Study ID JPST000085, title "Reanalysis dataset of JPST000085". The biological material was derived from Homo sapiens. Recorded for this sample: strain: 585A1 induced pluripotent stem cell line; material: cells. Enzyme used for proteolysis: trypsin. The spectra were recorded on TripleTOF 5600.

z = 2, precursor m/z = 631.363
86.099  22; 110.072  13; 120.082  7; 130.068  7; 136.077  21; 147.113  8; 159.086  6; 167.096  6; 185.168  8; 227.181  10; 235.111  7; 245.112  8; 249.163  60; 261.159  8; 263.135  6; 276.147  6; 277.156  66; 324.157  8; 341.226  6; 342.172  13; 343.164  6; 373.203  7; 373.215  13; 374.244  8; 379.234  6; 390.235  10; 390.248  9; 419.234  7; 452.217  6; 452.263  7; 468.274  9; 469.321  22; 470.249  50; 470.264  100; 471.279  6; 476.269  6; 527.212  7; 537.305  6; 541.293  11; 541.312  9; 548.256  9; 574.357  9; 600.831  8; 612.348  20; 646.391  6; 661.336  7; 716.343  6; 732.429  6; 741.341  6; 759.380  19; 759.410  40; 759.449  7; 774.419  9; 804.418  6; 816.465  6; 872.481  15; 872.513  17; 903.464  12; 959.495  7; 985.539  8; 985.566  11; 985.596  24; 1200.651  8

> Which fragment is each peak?
m/z 147.113: y_1+ +K
m/z 373.203: y_3+ +PE
m/z 470.264: y_4+ +P
m/z 541.293: y_5+ +A
m/z 759.410: y_7+ +FA
m/z 872.481: y_8+ +L
m/z 985.566: y_9+ +I
m/z 277.156: b_2+ +LY
m/z 390.235: b_3+ +I
m/z 249.163: a_2+
m/z 261.159: LF internal
m/z 374.244: ILF internal
m/z 537.305: YILF internal
m/z 86.099: imm. L/I
m/z 120.082: imm. F
m/z 136.077: imm. Y

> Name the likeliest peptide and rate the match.
LYILFAAPPEK, high

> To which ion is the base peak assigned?
m/z 470.264 is labelled y_4+, which refers to the last 4 residues (PPEK), charge 1+.

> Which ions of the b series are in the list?
b2 and b3.

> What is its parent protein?
Leucine--tRNA ligase, mitochondrial (LARS2, Q15031), residues 664 to 674.

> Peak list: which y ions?
y1, y3, y4, y5, y7, y8 and y9.